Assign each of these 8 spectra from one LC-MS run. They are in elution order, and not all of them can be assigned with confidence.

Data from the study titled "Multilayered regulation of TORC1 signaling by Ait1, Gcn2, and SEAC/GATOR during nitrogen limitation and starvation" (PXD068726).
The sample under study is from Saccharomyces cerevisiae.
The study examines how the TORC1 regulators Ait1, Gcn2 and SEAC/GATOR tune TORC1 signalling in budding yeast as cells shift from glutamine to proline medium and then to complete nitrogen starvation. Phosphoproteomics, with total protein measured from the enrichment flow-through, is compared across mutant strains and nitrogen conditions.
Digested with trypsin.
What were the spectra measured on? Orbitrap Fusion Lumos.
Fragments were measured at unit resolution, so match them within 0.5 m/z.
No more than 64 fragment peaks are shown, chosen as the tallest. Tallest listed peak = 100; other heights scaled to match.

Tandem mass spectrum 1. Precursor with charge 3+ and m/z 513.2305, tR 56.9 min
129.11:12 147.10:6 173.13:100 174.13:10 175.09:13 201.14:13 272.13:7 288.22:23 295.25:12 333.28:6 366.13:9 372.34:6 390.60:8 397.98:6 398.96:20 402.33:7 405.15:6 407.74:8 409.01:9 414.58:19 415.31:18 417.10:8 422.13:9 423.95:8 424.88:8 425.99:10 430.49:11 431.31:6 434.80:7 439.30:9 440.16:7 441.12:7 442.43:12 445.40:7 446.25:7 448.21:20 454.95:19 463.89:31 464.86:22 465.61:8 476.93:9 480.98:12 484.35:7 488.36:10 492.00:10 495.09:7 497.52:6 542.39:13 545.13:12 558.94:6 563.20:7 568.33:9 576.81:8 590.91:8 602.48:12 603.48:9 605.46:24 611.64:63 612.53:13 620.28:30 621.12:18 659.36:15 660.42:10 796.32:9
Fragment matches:
ion	m/z
a2	173.13
y1	175.09
b2	201.14
y2	288.22
y6(2+)	398.96
b9-H3PO4(2+)	448.21
p-H3PO4(3+)	480.98
b9-H2O(2+)	488.36
y8(2+)	492.00
y9(2+)	542.39
y11-H3PO4(2+)	620.28
y5	659.36
y6	796.32
Sequence: SLSS[+79.9663]TGEHNQELR
Confidence in the match: 0.60
Alternative assignments: SLS[+79.9663]STGEHNQELR, 0.35; SLSST[+79.9663]GEHNQELR, 0.05
The peaks do not settle the modification site.
Neutral mass: 1536.670 Da

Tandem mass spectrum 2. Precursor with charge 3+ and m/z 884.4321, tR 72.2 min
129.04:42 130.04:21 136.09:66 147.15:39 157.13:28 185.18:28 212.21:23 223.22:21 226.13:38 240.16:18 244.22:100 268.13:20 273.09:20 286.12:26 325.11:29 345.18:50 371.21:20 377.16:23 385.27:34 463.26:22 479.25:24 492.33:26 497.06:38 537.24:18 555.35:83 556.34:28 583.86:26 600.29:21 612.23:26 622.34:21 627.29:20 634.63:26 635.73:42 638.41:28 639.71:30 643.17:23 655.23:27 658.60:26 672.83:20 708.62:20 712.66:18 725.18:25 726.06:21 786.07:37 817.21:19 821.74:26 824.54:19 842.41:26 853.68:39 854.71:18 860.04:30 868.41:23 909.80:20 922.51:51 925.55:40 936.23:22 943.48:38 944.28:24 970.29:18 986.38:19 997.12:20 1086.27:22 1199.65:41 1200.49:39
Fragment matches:
ion	m/z
b2(2+) or y1-H2O	129.04
y1	147.15
y2-H2O	226.13
b2-NH3	240.16
y2	244.22
y3	345.18
b3	385.27
y5	555.35
y5 iso1	556.34
b6-H2O	622.34
y6-H3PO4	638.41
y8-H3PO4	824.54
b8	842.41
y8	922.51
b9	943.48
b9 iso1	944.28
Sequence: KQQPTGDSTPSGTATNSAVST[+79.9663]PLTPK
Confidence in the match: 0.90
Alternative assignments: KQQPTGDSTPSGTATNSAVS[+79.9663]TPLTPK, 0.05
The peaks do not settle the modification site.
Calculated monoisotopic mass: 2650.2487 Da | Neutral mass: 2650.274 Da

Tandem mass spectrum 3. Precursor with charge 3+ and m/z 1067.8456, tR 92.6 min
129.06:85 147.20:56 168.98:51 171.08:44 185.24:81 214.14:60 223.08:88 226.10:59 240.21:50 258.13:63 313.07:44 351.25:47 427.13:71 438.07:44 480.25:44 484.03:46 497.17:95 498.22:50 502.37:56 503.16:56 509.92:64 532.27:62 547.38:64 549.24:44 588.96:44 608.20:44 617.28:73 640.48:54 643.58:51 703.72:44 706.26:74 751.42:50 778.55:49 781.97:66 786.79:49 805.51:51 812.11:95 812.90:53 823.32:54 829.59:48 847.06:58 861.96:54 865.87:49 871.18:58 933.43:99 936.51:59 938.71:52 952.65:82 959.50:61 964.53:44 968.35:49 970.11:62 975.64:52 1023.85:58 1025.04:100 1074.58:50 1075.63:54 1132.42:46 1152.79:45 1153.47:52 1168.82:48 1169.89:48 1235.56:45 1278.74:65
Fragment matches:
ion	m/z
y1-H2O	129.06
y1	147.20
a2	214.14
y4	502.37
y5	617.28
y14(2+)	812.11
y16(2+)	933.43
y18(2+)	1025.04
y9	1074.58
y19(2+)	1075.63
y20(2+)	1132.42
b11	1153.47
Sequence: QLGNT[+79.9663]SSVANTPSEIPDAHKAEQEDIIEK
Confidence in the match: 0.40
Alternative assignments: QLGNTS[+79.9663]SVANTPSEIPDAHKAEQEDIIEK, 0.25; QLGNTSS[+79.9663]VANTPSEIPDAHKAEQEDIIEK, 0.20
The peaks do not settle the modification site.
Neutral mass: 3200.515 Da

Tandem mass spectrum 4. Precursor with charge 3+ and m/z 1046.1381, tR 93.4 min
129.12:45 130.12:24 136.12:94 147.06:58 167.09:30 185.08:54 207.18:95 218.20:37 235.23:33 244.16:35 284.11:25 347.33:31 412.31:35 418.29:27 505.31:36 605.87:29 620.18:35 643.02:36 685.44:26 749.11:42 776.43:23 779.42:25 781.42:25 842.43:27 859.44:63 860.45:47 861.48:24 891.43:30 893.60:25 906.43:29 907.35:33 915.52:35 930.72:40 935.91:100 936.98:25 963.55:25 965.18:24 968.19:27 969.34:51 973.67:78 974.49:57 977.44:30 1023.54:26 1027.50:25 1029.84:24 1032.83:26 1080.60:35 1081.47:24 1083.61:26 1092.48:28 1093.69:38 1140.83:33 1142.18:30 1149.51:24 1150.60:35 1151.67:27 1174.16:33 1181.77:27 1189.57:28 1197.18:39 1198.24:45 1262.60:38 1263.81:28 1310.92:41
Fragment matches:
ion	m/z
y1-H2O	129.12
imm Y	136.12
y1	147.06
a2	207.18
y2	218.20
b2	235.23
y3	347.33
y4	418.29
y5	505.31
y6	620.18
y25(3+)	935.91
y18(2+)	973.67
y9	977.44
b19(2+)	1080.60
y20-H3PO4(2+)	1083.61
y10	1092.48
y11	1149.51
y21(2+)	1189.57
y22-H3PO4(2+)	1197.18
y12	1262.60
Sequence: YAPSVQLNHT[+79.9663]PRDAEDLGDVEEDSAEAK
Confidence in the match: 0.95
Calculated monoisotopic mass: 3135.3670 Da | Neutral mass: 3135.392 Da

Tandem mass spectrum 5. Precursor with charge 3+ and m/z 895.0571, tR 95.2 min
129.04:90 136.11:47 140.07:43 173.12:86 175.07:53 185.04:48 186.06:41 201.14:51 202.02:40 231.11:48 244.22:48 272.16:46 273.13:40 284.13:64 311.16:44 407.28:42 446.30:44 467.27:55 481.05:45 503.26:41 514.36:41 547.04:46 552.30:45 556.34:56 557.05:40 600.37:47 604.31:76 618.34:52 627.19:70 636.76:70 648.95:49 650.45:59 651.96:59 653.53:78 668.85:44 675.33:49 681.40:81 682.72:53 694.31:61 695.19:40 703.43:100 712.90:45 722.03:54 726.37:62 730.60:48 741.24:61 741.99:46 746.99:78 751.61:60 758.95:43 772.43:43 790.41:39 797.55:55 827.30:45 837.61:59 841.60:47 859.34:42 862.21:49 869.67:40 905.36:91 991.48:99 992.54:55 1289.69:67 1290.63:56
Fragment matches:
ion	m/z
a2	173.12
y1	175.07
b2	201.14
a3	244.22
b3	272.16
y4	503.26
y5	604.31
y12(2+)	668.85
y6	703.43
b8-H3PO4	726.37
y7	790.41
y9	991.48
y9 iso1	992.54
Sequence: TVAADQS[+79.9663]ATAPSS[+79.9663]PTM[+15.9949]NSSVTTINR
Confidence in the match: 0.40
Alternative assignments: TVAADQS[+79.9663]ATAPS[+79.9663]SPTM[+15.9949]NSSVTTINR, 0.15; TVAADQSAT[+79.9663]APSS[+79.9663]PTM[+15.9949]NSSVTTINR, 0.15; TVAADQSATAPS[+79.9663]S[+79.9663]PTM[+15.9949]NSSVTTINR, 0.10; none of these, 0.20
The peaks do not settle the modification site.
Neutral mass: 2682.149 Da

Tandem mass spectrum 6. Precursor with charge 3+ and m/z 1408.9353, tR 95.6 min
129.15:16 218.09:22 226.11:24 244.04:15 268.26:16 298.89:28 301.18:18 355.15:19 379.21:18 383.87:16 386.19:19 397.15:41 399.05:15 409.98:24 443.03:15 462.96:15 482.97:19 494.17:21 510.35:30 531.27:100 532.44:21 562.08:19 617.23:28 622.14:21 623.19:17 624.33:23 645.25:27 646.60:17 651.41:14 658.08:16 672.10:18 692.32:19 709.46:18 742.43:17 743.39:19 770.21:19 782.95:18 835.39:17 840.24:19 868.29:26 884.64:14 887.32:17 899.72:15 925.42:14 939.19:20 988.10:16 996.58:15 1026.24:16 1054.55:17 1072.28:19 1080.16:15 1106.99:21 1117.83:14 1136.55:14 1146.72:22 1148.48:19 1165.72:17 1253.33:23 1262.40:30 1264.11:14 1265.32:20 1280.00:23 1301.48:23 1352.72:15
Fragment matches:
ion	m/z
y2	218.09
b2-H2O	226.11
b2	244.04
b3-H2O	355.15
y5	531.27
y5 iso1	532.44
b6-H2O	622.14
y6	645.25
y12(2+)	651.41
y14(2+)	770.21
b8	868.29
b20-H2O(2+)	1106.99
b21(2+)	1165.72
y12	1301.48
Sequence: ENEPVAEVADENKM[+15.9949]PEDTTDVEQVAS[+79.9663]PNDNESNPSEAK
Confidence in the match: 0.75
Alternative assignments: ENEPVAEVADENKM[+15.9949]PEDTT[+79.9663]DVEQVASPNDNESNPSEAK, 0.05; ENEPVAEVADENKM[+15.9949]PEDT[+79.9663]TDVEQVASPNDNESNPSEAK, 0.05; none of these, 0.15
The peaks do not settle the modification site.
Neutral mass: 4223.784 Da

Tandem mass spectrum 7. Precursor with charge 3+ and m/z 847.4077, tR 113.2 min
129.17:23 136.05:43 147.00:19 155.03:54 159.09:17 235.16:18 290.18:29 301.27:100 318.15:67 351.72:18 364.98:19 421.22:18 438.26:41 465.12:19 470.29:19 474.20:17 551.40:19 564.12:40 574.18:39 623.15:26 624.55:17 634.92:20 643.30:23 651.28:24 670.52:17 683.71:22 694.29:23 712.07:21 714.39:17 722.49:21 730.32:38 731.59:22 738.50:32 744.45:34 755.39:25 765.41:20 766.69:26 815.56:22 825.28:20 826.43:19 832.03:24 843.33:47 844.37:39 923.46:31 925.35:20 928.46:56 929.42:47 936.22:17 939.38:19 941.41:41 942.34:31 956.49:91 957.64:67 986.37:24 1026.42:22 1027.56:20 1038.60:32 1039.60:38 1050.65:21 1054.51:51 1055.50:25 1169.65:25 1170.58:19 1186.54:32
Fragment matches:
ion	m/z
y1-H2O	129.17
imm Y	136.05
y1	147.00
y3	301.27
y4-NH3	421.22
y4	438.26
y5	551.40
b5	574.18
b6-H3PO4	643.30
b7-H3PO4	730.32
y7	765.41
b8-H3PO4	843.33
y9	923.46
b17(2+)	939.38
b8	941.41
b8 iso1	942.34
b9-H3PO4	956.49
b9-H3PO4 iso1	957.64
y10	1038.60
b9	1054.51
b9 iso1	1055.50
y11	1169.65
y11 iso1	1170.58
Sequence: SRTNDS[+79.9663]SLLPGYMDSATLLHPGK
Confidence in the match: 0.60
Alternative assignments: SRTNDSS[+79.9663]LLPGYMDSATLLHPGK, 0.35
The peaks do not settle the modification site.
Neutral mass: 2539.201 Da

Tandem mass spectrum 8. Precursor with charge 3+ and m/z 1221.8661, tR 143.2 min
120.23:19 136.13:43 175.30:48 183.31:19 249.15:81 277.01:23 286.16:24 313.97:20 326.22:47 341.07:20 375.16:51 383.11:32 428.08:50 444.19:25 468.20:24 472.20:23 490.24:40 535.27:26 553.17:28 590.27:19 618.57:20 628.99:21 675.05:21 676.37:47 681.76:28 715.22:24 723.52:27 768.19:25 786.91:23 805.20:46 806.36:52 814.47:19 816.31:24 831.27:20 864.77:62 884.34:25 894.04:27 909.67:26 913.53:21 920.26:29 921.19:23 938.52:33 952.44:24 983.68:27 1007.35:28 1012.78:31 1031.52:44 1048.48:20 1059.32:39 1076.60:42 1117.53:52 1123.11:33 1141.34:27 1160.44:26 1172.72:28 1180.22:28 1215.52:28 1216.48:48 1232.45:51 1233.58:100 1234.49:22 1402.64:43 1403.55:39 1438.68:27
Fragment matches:
ion	m/z
imm F	120.23
imm Y	136.13
y1	175.30
a2	249.15
b2	277.01
y2-H2O	286.16
y3	375.16
y4-H2O	472.20
y4	490.24
b4	535.27
b11(2+)	675.05
y6	676.37
y7	805.20
y15(2+) or y16-H3PO4(2+)	864.77
y16(2+)	913.53
y8	920.26
b8	1007.35
y9	1048.48
y10-H3PO4	1117.53
y10 or b10-H2O	1215.52
y11-H3PO4	1232.45
b10	1233.58
b10 iso1	1234.49
y13-H3PO4	1402.64
y13-H3PO4 iso1	1403.55
Sequence: YLEENDKDLLDFAGTNPLDGIDS[+79.9663]QDEGEDAER
Confidence in the match: 0.99
Calculated monoisotopic mass: 3662.5421 Da | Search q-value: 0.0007 | Neutral mass: 3662.576 Da